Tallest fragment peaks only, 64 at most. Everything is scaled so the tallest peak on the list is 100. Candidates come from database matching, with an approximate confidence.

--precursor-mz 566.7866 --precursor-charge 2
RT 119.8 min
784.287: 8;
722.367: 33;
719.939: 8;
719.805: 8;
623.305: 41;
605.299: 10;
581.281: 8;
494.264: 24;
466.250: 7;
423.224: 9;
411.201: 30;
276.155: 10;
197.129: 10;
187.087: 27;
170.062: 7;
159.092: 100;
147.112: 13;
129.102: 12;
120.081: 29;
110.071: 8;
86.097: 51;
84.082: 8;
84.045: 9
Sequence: [Gln->pyro-Glu]-QLWVEAFEK
Estimated probability: 99%
Could also be: none
PTMs: cyclisation to pyroglutamate on the N-terminus | Formula: C55H77N11O15 | Monoisotopic mass: 1131.5601 Da | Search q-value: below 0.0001 | Protein match: TcaA 4th domain-containing protein (IGS65_005415, A0AAX1JZY9) | Location: 96-104 | Species: Streptococcus mutans | Order not shown by the fragments: Q1-W3
Interpreted peaks:
784.287: 8 = ?;
722.367: 33 = y(6);
719.939: 8 = ?;
719.805: 8 = ?;
623.305: 41 = y(5);
605.299: 10 = y(5)-H2O;
581.281: 8 = ?;
494.264: 24 = y(4);
466.250: 7 = ?;
423.224: 9 = y(3);
411.201: 30 = b(3);
276.155: 10 = y(2);
197.129: 10 = a(2);
187.087: 27 = ?;
170.062: 7 = ?;
159.092: 100 = immonium W;
147.112: 13 = y(1);
129.102: 12 = y(1)-H2O;
120.081: 29 = immonium F;
110.071: 8 = ?;
86.097: 51 = immonium L/I;
84.082: 8 = immonium K-NH3;
84.045: 9 = a(1)

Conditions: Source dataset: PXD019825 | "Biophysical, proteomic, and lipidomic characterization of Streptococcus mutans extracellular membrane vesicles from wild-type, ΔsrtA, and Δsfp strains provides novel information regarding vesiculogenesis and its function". Sample organism: Streptococcus mutans serotype C. Conditions of this sample: material: cytoplasmic membrane; medium: Terleckyj defined medium; genotype: sfp deletion. Proteins were proteolysed with trypsin. What were the spectra measured on? Q Exactive HF.